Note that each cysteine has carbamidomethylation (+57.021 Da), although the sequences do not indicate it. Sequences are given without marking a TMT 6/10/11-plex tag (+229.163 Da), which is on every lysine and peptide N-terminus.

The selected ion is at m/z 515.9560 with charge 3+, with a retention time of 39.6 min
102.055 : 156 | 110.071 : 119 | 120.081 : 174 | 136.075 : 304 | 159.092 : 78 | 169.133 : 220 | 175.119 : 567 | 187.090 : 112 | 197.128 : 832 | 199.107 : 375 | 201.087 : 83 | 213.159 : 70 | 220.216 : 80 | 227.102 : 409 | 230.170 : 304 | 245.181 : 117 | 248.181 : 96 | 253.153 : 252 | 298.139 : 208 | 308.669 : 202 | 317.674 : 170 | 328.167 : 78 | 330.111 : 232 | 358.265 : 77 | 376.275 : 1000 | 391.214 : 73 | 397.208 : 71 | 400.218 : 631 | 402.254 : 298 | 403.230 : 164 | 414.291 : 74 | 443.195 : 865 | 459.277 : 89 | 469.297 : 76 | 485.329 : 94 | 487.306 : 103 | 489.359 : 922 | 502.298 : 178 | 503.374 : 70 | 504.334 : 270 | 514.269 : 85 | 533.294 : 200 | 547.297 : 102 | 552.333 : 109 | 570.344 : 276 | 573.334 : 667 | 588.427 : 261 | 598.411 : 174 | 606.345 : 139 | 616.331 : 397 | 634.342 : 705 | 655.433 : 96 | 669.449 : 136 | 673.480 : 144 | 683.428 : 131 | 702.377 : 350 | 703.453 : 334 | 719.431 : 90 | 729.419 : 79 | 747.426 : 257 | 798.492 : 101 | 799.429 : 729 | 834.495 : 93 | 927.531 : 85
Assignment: M[Oxidation]GVTIPEAVLDR, 0.99
Mods: oxidation on M1
Molecular formula: C64[13C]4H117N16[15N]O21S
Theoretical neutral mass: 1544.8435 Da
Explained intensity: 40%
Labelled peaks:
102.055 : 156 <E immonium> | 110.071 : 119 <none> | 120.081 : 174 <none> | 136.075 : 304 <none> | 159.092 : 78 <none> | 169.133 : 220 <none> | 175.119 : 567 <y1> | 187.090 : 112 <none> | 197.128 : 832 <none> | 199.107 : 375 <none> | 201.087 : 83 <none> | 213.159 : 70 <none> | 220.216 : 80 <none> | 227.102 : 409 <none> | 230.170 : 304 <cleaved tag> | 245.181 : 117 <none> | 248.181 : 96 <none> | 253.153 : 252 <none> | 298.139 : 208 <internal-PEA> | 308.669 : 202 <none> | 317.674 : 170 <none> | 328.167 : 78 <none> | 330.111 : 232 <none> | 358.265 : 77 <none> | 376.275 : 1000 <none> | 391.214 : 73 <y7-H2O^2> | 397.208 : 71 <internal-PEAV> | 400.218 : 631 <y7^2> | 402.254 : 298 <none> | 403.230 : 164 <y3> | 414.291 : 74 <none> | 443.195 : 865 <none> | 459.277 : 89 <none> | 469.297 : 76 <b3-CH4SO> | 485.329 : 94 <none> | 487.306 : 103 <none> | 489.359 : 922 <none> | 502.298 : 178 <y4> | 503.374 : 70 <none> | 504.334 : 270 <none> | 514.269 : 85 <none> | 533.294 : 200 <b3> | 547.297 : 102 <none> | 552.333 : 109 <none> | 570.344 : 276 <b4-CH4SO> | 573.334 : 667 <y5> | 588.427 : 261 <none> | 598.411 : 174 <none> | 606.345 : 139 <a4> | 616.331 : 397 <b4-H2O> | 634.342 : 705 <b4> | 655.433 : 96 <none> | 669.449 : 136 <none> | 673.480 : 144 <none> | 683.428 : 131 <b5-CH4SO> | 702.377 : 350 <y6> | 703.453 : 334 <none> | 719.431 : 90 <a5> | 729.419 : 79 <b5-H2O> | 747.426 : 257 <b5> | 798.492 : 101 <none> | 799.429 : 729 <y7> | 834.495 : 93 <none> | 927.531 : 85 <none>

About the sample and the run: Taxon: Oceanidesulfovibrio marinus. Sample conditions: run type: fraction series; strain: CS1; material: cells. Digestion enzyme: trypsin. MS2 spectra: HCD, acquired on Q Exactive Plus.